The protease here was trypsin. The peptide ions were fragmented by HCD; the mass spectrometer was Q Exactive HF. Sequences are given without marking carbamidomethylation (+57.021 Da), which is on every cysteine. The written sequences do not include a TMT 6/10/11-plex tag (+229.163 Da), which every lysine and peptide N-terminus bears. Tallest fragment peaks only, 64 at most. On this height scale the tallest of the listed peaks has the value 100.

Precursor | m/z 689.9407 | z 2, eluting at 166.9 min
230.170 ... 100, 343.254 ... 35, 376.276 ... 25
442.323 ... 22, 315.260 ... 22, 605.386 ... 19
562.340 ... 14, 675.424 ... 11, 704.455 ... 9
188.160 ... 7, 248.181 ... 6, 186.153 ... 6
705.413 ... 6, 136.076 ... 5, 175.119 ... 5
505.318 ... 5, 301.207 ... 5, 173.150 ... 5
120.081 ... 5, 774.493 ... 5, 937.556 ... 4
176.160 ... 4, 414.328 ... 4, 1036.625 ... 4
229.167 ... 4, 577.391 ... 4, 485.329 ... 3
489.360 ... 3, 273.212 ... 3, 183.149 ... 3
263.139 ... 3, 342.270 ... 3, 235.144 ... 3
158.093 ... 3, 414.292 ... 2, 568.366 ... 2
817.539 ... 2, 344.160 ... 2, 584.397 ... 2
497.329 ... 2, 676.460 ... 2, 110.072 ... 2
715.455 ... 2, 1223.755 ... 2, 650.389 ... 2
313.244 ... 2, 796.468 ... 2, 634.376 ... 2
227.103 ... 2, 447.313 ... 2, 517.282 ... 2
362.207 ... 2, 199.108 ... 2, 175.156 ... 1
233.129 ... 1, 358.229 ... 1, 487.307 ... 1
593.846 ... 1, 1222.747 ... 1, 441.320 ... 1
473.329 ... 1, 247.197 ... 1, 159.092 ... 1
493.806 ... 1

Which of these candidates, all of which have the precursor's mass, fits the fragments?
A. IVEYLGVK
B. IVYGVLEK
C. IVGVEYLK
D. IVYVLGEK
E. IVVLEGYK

Choice D, IVYVLGEK. Matching b and y ions: 5 for A, 8 for B, 6 for C, 12 for D and 5 for E.

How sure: 0.99
Peak identities: tag ion 230.170; b1 343.254; y1 376.276; b2 442.323; a1 315.260; b3 605.386; y3 562.340; y4 675.424; b4 704.455; Y immonium 136.076; y2 505.318; y5 774.493; y6 937.556; a2 414.328; y7 1036.625; a3 577.391; VY internal 263.139; VY-CO internal 235.144; b5 817.539; a4 676.460; VYV internal 362.207; y2-H2O 487.307